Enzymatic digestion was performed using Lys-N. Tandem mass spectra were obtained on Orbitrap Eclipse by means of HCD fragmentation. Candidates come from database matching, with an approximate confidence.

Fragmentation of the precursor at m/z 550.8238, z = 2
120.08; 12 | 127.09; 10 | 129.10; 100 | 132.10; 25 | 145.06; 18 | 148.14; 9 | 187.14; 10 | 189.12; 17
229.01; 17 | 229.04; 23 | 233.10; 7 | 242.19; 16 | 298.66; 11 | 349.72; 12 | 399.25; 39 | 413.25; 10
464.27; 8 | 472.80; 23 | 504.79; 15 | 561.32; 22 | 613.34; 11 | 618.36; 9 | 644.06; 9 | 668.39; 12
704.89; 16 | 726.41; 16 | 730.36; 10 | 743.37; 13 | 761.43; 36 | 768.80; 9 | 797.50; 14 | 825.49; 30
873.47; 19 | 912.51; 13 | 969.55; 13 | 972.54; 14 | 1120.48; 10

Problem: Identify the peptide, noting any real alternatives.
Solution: KVNRDIVSGL
How sure: very strong, 99%
Next best: nothing close

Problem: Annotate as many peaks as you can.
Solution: y1 +L (132.10) | y2 +G (189.12) | y8 (873.47) | y9 +V (972.54) | b5 (613.34) | b6 +I (726.41) | b7 +V (825.49) | b7++ (413.25) | b9 +SG (969.55) | b5-NH3++ (298.66)

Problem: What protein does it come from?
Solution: Rho GDP-dissociation inhibitor 2 (ARHGDIB, P52566), residues 114 to 123.

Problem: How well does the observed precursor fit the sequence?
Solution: The calculated m/z comes out at 550.8248, for an error of -1.7 ppm.

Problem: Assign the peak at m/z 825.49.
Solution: m/z 825.49: b7, the first 7 residues (KVNRDIV), charge 1+.

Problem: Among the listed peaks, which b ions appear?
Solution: b5, b6, b7 and b9.